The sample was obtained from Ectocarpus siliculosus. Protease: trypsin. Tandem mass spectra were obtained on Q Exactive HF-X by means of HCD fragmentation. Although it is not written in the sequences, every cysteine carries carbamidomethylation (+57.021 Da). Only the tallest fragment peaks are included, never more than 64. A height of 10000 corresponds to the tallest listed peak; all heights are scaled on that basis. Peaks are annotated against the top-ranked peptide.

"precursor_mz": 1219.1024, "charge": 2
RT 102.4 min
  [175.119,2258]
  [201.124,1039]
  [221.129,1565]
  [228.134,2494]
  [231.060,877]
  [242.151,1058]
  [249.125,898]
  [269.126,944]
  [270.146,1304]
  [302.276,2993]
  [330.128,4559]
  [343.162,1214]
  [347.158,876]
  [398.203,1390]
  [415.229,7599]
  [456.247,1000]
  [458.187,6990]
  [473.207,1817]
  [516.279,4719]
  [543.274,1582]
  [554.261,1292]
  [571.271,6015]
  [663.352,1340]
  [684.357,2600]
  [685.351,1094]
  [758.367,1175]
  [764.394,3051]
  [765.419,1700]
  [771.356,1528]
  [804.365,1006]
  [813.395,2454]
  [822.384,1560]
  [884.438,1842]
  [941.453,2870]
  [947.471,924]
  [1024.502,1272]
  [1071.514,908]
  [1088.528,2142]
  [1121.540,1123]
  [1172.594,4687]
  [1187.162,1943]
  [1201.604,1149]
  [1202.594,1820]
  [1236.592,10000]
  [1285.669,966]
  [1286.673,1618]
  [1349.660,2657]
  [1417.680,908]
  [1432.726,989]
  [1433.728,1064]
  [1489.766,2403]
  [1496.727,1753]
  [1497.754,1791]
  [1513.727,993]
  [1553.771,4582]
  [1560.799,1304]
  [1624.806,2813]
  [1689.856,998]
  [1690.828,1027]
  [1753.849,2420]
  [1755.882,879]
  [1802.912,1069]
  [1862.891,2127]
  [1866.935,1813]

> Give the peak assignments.
415.229 (y4); 516.279 (y5); 663.352 (y6); 764.394 (y7); 1024.502 (y9); 1236.592 (y11); 1349.660 (y12); 1496.727 (y13); 1553.771 (y14); 1624.806 (y15); 1753.849 (y16); 1866.935 (y17); 231.060 (b2); 330.128 (b3); 458.187 (b4); 571.271 (b5); 684.357 (b6); 813.395 (b7); 884.438 (b8); 941.453 (b9); 1088.528 (b10); 1201.604 (b11); 398.203 (y4-NH3); 1121.540 (y10-H2O); 1172.594 (y11-CH4SO); 1285.669 (y12-CH4SO); 1489.766 (y14-CH4SO); 1560.799 (y15-CH4SO); 1689.856 (y16-CH4SO); 1071.514 (b10-NH3); 543.274 (a5); 221.129 (internal TF-CO); 228.134 (internal VQ); 242.151 (internal QI); 249.125 (internal TF); 269.126 (internal PNG); 343.162 (internal DVQ); 456.247 (internal DVQI); 473.207 (internal LPDM[Oxidation])

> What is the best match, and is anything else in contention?
DDVQILEAGFLPDM[Oxidation]ITFTPNGK
Chance of being right: 99%
Also possible: nothing close